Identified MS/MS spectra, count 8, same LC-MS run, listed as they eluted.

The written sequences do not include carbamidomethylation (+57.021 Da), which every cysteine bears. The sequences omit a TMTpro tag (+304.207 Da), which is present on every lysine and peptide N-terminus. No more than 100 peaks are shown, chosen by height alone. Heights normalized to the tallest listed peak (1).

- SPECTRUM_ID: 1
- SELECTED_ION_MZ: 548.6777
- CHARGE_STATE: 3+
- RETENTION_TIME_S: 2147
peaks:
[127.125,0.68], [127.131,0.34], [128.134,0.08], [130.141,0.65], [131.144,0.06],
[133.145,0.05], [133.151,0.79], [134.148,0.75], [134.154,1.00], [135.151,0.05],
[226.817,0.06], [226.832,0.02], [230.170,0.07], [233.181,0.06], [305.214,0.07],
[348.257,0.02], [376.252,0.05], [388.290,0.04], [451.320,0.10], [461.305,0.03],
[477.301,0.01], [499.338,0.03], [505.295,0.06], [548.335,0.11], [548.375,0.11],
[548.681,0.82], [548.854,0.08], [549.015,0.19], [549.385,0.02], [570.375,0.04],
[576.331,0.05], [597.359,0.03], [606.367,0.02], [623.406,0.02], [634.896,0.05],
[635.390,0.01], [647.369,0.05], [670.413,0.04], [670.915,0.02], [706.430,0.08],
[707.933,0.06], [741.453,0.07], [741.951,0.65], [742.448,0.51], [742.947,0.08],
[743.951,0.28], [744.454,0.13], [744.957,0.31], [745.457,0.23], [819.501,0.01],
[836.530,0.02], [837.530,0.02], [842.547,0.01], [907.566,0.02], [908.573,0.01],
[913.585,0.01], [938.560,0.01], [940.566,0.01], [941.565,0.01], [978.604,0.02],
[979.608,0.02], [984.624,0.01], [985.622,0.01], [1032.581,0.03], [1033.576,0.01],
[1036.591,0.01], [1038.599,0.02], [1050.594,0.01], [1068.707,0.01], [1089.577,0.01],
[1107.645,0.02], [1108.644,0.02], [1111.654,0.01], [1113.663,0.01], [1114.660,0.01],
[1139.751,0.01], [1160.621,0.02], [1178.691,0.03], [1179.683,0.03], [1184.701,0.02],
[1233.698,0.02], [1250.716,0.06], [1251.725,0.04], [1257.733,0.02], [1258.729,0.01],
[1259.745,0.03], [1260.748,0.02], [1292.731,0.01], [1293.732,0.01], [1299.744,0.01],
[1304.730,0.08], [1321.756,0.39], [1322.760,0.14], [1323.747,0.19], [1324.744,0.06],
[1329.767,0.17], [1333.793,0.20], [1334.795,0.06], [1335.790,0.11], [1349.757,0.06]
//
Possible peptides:
1) AEAANKK (prob. 0.90)
Bonds covered: 5 of 6
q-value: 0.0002
Neutral mass: 1643.011 Da
Peaks accounted for: 451.320 is y1, 499.338 is y3²⁺, 1068.707 is y4, 1139.751 is y5, 570.375 is y5²⁺, 634.896 is y6²⁺, 376.252 is b1, 505.295 is b2, 576.331 is b3, 647.369 is b4, 597.359 is b6²⁺, 348.257 is a1, 477.301 is a2, 548.681 is precursor³⁺, 305.214 is whole tag, 127.125 is reporter ion, 127.131 is reporter ion, 128.134 is reporter ion, 130.141 is reporter ion, 131.144 is reporter ion, 133.145 is reporter ion, 133.151 is reporter ion, 134.148 is reporter ion, 134.154 is reporter ion, 135.151 is reporter ion, 549.015 is precursor³⁺ M+1

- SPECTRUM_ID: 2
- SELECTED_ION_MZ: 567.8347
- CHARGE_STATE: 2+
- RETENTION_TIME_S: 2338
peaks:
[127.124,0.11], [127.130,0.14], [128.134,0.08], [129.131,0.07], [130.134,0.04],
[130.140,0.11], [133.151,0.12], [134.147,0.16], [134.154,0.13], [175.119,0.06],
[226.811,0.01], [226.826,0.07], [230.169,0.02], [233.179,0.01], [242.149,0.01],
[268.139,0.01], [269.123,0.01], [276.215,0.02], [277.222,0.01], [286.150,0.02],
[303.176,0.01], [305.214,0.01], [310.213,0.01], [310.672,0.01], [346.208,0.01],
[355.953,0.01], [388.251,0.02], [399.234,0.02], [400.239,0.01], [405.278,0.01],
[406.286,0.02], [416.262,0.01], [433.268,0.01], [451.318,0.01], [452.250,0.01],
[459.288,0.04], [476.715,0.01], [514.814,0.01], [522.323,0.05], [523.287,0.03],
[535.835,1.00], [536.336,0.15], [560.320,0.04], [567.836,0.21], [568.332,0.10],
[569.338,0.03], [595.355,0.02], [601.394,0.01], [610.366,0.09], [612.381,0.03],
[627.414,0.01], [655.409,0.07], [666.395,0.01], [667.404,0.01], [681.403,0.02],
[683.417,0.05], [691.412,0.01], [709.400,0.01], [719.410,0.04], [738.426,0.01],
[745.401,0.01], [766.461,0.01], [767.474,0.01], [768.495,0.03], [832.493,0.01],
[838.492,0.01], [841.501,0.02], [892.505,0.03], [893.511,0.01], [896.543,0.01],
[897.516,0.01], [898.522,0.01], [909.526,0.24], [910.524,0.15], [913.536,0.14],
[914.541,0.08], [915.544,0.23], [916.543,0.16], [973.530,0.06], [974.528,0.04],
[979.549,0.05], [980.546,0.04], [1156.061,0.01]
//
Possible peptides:
1) M(+15.99)APVIQR (prob. 0.90)
Bonds covered: 5 of 6
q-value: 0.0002
Neutral mass: 1133.655 Da
Peaks accounted for: 175.119 is y1, 303.176 is y2, 416.262 is y3, 612.381 is y5, 683.417 is y6, 452.250 is b1, 523.287 is b2, 719.410 is b4, 832.493 is b5, 286.150 is y2-NH3, 399.234 is y3-NH3, 595.355 is y5-NH3, 666.395 is y6-NH3, 459.288 is b2-CH4SO, 655.409 is b4-CH4SO, 768.495 is b5-CH4SO, 691.412 is a4, 535.835 is precursor-CH4SO²⁺, 567.836 is precursor²⁺, 305.214 is whole tag, 127.124 is reporter ion, 127.130 is reporter ion, 128.134 is reporter ion, 129.131 is reporter ion, 130.134 is reporter ion, 130.140 is reporter ion, 133.151 is reporter ion, 134.147 is reporter ion, 134.154 is reporter ion, 400.239 is y3-NH3 M+1, 536.336 is precursor-CH4SO²⁺ M+1

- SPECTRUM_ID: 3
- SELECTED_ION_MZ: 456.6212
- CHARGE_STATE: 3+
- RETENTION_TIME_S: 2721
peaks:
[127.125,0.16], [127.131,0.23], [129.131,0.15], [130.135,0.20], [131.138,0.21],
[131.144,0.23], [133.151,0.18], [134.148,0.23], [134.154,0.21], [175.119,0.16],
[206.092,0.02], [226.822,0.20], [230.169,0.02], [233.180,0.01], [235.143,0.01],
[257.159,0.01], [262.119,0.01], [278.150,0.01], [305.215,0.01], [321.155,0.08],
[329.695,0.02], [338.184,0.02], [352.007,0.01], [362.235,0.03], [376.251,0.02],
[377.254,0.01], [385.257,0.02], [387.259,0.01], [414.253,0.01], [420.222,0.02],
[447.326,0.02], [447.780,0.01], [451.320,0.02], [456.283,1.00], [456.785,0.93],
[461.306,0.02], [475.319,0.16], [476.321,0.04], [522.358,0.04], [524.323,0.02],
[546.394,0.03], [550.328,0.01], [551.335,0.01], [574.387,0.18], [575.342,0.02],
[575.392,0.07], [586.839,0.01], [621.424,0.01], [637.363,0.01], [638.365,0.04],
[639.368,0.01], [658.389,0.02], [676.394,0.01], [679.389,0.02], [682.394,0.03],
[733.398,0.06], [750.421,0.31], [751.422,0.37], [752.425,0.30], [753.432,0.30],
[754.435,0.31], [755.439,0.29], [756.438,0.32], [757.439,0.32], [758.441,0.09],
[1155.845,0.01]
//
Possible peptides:
1) GVNTAVAK (prob. 0.90)
Bonds covered: 7 of 7
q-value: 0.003
Neutral mass: 1366.842 Da
Peaks accounted for: 451.320 is y1, 522.358 is y2, 621.424 is y3, 362.235 is b1, 461.306 is b2, 575.342 is b3, 676.394 is b4, 658.389 is b4-H2O, 305.215 is whole tag, 127.125 is reporter ion, 127.131 is reporter ion, 129.131 is reporter ion, 130.135 is reporter ion, 131.138 is reporter ion, 131.144 is reporter ion, 133.151 is reporter ion, 134.148 is reporter ion, 134.154 is reporter ion

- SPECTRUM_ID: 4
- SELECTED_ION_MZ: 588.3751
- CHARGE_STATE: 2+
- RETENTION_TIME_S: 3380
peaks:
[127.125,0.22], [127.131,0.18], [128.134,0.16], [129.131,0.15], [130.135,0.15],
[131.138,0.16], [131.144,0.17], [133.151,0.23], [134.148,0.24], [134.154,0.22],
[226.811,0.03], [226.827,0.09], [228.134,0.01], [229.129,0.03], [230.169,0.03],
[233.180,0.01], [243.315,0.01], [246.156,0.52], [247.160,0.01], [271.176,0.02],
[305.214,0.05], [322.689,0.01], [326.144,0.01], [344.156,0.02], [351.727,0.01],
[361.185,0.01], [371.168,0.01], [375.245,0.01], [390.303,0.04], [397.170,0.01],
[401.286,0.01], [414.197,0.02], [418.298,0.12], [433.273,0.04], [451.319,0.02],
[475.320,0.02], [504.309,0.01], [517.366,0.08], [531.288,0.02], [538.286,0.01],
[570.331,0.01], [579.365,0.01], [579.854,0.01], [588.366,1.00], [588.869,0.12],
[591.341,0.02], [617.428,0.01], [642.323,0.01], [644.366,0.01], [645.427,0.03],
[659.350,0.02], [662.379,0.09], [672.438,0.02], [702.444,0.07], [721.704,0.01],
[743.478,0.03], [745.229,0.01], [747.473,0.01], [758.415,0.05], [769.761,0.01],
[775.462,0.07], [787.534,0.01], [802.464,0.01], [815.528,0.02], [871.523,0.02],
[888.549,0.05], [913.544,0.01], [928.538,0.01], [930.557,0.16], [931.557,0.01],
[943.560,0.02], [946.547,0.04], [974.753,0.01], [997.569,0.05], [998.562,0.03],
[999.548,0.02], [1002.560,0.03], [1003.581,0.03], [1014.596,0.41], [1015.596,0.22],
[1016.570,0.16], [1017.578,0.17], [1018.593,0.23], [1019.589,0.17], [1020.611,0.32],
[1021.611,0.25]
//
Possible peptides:
1) QASAILIR (prob. 0.90)
Bonds covered: 6 of 7
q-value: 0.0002
Neutral mass: 1174.736 Da
Peaks accounted for: 401.286 is y3, 672.438 is y6, 743.478 is y7, 433.273 is b1, 504.309 is b2, 591.341 is b3, 662.379 is b4, 775.462 is b5, 888.549 is b6, 271.176 is y2-NH3, 644.366 is b4-H2O, 871.523 is b6-NH3, 747.473 is a5, 579.365 is precursor-H2O²⁺, 305.214 is whole tag, 127.125 is reporter ion, 127.131 is reporter ion, 128.134 is reporter ion, 129.131 is reporter ion, 130.135 is reporter ion, 131.138 is reporter ion, 131.144 is reporter ion, 133.151 is reporter ion, 134.148 is reporter ion, 134.154 is reporter ion
Likely interfering peptide: LVQGLDAR, 2+, precursor 588.36. Ions: 246.156 is y2, 361.185 is y3, 517.366 is b2, 531.288 is y5, 645.427 is b3, 659.350 is y6, 702.444 is b4, 758.415 is y7, 815.528 is b5, 930.557 is b6

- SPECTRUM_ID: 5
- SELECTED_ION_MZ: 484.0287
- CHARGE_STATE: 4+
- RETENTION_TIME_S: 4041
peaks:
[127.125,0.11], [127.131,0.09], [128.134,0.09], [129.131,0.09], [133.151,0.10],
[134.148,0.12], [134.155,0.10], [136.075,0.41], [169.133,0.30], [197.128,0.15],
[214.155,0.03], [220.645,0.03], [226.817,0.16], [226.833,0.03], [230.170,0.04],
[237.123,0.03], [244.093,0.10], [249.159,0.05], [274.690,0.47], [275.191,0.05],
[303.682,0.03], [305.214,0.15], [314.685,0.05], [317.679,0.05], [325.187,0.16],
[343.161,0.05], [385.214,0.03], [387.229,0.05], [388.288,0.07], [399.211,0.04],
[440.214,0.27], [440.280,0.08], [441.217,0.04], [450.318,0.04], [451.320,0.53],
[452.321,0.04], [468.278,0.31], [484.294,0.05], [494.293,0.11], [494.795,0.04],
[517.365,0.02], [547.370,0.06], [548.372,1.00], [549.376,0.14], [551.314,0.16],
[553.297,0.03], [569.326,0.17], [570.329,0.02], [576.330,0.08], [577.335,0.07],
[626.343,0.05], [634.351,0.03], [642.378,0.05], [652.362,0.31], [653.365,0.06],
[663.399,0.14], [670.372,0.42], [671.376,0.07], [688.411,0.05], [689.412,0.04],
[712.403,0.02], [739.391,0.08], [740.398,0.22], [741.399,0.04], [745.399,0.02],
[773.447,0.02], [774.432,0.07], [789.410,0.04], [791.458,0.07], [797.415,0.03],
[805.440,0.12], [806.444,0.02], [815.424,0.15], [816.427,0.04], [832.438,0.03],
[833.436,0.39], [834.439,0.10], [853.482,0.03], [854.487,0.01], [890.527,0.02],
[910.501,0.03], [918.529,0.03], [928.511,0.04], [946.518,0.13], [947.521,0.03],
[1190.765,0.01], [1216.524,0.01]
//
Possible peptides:
1) YTTYIPVQDPK (prob. 0.99)
Bonds covered: 10 of 10
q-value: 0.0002
Neutral mass: 1932.086 Da
Peaks accounted for: 451.320 is y1, 548.372 is y2, 274.690 is y2²⁺, 663.399 is y3, 791.458 is y4, 890.527 is y5, 494.293 is y6²⁺, 468.278 is b1, 569.326 is b2, 670.372 is b3, 833.436 is b4, 946.518 is b5, 773.447 is y4-H2O, 774.432 is y4-NH3, 387.229 is y4-H2O²⁺, 551.314 is b2-H2O, 652.362 is b3-H2O, 815.424 is b4-H2O, 928.511 is b5-H2O, 440.280 is a1, 642.378 is a3, 805.440 is a4, 918.529 is a5, 169.133 is internal PV-CO, 197.128 is internal PV, 244.093 is internal QD, 325.187 is internal PVQ, 343.161 is internal VQD, 440.214 is internal PVQD, 136.075 is Imm-Y, 305.214 is whole tag, 127.125 is reporter ion, 127.131 is reporter ion, 128.134 is reporter ion, 129.131 is reporter ion, 133.151 is reporter ion, 134.148 is reporter ion, 134.155 is reporter ion, 275.191 is y2²⁺ M+1, 441.217 is internal PVQD M+1, 452.321 is y1 M+1, 494.795 is y6²⁺ M+1, 549.376 is y2 M+1, 570.329 is b2 M+1, 653.365 is b3-H2O M+1, 671.376 is b3 M+1, 806.444 is a4 M+1, 816.427 is b4-H2O M+1, 834.439 is b4 M+1, 947.521 is b5 M+1

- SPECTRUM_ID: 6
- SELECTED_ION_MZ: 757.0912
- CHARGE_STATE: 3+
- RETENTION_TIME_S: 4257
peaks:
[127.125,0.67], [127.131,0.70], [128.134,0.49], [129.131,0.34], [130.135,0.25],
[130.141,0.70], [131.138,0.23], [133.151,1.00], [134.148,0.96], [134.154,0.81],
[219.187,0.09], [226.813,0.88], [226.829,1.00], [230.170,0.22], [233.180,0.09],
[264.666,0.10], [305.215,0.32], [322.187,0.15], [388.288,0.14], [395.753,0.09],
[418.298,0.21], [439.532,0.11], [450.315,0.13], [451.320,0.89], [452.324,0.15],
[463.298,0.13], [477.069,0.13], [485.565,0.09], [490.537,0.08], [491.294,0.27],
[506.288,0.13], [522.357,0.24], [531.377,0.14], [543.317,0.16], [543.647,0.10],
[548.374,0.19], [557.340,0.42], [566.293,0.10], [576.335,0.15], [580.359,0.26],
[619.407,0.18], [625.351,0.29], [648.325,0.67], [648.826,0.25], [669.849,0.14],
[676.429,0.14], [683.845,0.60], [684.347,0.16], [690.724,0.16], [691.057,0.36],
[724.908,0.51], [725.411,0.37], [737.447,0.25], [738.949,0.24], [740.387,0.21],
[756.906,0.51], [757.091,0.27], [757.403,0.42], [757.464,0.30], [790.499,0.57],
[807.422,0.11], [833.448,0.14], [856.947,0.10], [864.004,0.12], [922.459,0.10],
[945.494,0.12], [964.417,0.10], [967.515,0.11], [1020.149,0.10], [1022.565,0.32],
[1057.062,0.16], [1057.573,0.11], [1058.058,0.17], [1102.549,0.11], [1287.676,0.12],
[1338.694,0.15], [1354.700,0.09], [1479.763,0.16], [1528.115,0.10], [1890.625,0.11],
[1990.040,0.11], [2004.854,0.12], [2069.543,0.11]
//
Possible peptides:
1) DRQQYWNALPLEK (prob. 0.99)
Bonds covered: 5 of 12
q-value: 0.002
Neutral mass: 2268.252 Da
Peaks accounted for: 451.320 is y1, 580.359 is y2, 790.499 is y4, 395.753 is y4²⁺, 648.325 is b7²⁺, 683.845 is b8²⁺, 1479.763 is b9, 740.387 is b9²⁺, 757.091 is precursor³⁺, 305.215 is whole tag, 127.125 is reporter ion, 127.131 is reporter ion, 128.134 is reporter ion, 129.131 is reporter ion, 130.135 is reporter ion, 130.141 is reporter ion, 131.138 is reporter ion, 133.151 is reporter ion, 134.148 is reporter ion, 134.154 is reporter ion, 452.324 is y1 M+1, 648.826 is b7²⁺ M+1, 684.347 is b8²⁺ M+1

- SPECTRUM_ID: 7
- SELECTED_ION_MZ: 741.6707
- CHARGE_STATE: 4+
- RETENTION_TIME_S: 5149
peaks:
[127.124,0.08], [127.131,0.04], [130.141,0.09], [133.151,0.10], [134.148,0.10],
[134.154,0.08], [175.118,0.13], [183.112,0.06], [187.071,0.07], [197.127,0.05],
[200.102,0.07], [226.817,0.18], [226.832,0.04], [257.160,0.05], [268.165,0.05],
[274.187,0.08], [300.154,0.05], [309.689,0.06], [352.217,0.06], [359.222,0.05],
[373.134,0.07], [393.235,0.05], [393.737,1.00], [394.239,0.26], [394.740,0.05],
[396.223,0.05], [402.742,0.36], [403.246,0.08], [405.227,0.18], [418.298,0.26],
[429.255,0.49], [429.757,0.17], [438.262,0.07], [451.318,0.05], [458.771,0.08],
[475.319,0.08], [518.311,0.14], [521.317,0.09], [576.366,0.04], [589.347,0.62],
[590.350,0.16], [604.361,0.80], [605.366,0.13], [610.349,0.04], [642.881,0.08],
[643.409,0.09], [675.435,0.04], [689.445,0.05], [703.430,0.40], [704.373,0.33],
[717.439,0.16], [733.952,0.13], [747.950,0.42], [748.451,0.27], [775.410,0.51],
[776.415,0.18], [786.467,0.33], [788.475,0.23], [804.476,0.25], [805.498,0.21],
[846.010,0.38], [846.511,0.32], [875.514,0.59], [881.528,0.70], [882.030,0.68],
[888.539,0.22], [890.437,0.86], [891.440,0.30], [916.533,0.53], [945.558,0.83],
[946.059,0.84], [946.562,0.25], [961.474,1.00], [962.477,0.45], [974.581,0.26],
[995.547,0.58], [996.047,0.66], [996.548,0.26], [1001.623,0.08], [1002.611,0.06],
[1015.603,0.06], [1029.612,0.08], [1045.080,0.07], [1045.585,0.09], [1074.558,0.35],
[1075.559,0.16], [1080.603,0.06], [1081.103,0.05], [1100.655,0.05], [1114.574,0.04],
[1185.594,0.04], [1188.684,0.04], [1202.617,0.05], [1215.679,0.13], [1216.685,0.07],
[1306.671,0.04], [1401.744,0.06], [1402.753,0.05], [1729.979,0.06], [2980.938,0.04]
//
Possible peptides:
1) LGEVTAVPGRPIPVAQLADADALMVR (prob. 0.99)
Bonds covered: 21 of 25
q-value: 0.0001
Neutral mass: 2962.654 Da
Peaks accounted for: 175.118 is y1, 274.187 is y2, 405.227 is y3, 518.311 is y4, 589.347 is y5, 704.373 is y6, 775.410 is y7, 890.437 is y8, 961.474 is y9, 1074.558 is y10, 1202.617 is y11, 995.547 is y19²⁺, 1045.080 is y20²⁺, 1080.603 is y21²⁺, 418.298 is b1, 475.319 is b2, 604.361 is b3, 703.430 is b4, 804.476 is b5, 875.514 is b6, 974.581 is b7, 642.881 is b10²⁺, 747.950 is b12²⁺, 846.010 is b14²⁺, 881.528 is b15²⁺, 945.558 is b16²⁺, 257.160 is y2-NH3, 1185.594 is y11-NH3, 786.467 is b5-H2O, 576.366 is a3, 675.435 is a4, 187.071 is internal GE, 197.127 is internal VP, 200.102 is internal AQ, 268.165 is internal AVP, 300.154 is internal LAD, 373.134 is internal ADAD, 396.223 is internal PVAQ, 521.317 is internal PGRPI, 127.124 is reporter ion, 127.131 is reporter ion, 130.141 is reporter ion, 133.151 is reporter ion, 134.148 is reporter ion, 134.154 is reporter ion, 590.350 is y5 M+1, 605.366 is b3 M+1, 748.451 is b12²⁺ M+1, 776.415 is y7 M+1, 846.511 is b14²⁺ M+1, 882.030 is b15²⁺ M+1, 891.440 is y8 M+1, 946.059 is b16²⁺ M+1, 946.562 is b16²⁺ M+2, 962.477 is y9 M+1, 996.047 is y19²⁺ M+1, 996.548 is y19²⁺ M+2, 1045.585 is y20²⁺ M+1, 1075.559 is y10 M+1, 1081.103 is y21²⁺ M+1

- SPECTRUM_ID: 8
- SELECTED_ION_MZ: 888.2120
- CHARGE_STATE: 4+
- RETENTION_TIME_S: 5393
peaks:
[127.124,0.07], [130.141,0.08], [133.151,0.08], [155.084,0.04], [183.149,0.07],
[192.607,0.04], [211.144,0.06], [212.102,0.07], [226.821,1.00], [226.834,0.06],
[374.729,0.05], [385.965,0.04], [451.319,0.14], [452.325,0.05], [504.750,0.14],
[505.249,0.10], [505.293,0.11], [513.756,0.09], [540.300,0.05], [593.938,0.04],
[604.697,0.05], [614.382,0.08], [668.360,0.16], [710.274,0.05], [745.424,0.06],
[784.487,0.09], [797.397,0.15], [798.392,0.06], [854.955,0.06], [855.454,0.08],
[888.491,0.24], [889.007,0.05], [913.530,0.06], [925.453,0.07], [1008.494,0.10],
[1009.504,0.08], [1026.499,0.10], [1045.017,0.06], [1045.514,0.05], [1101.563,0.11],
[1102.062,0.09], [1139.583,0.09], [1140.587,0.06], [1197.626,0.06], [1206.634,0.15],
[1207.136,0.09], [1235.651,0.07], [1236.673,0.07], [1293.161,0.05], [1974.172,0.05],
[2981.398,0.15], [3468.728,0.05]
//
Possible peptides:
1) EAYEQTLPLLSEYSTWVGQHEGLYK (prob. 0.99)
Bonds covered: 12 of 24
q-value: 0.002
Neutral mass: 3548.819 Da
Peaks accounted for: 451.319 is y1, 614.382 is y2, 784.487 is y4, 913.530 is y5, 1235.651 is y8, 854.955 is y12²⁺, 505.293 is b2, 668.360 is b3, 797.397 is b4, 925.453 is b5, 1026.499 is b6, 1139.583 is b7, 1197.626 is y18-NH3²⁺, 1008.494 is b6-H2O, 540.300 is internal PLLSE, 127.124 is reporter ion, 130.141 is reporter ion, 133.151 is reporter ion, 452.325 is y1 M+1, 855.454 is y12²⁺ M+1, 1009.504 is b6-H2O M+1, 1140.587 is b7 M+1

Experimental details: The peptides come from proteins digested with trypsin. The data come from Orbitrap Fusion Lumos.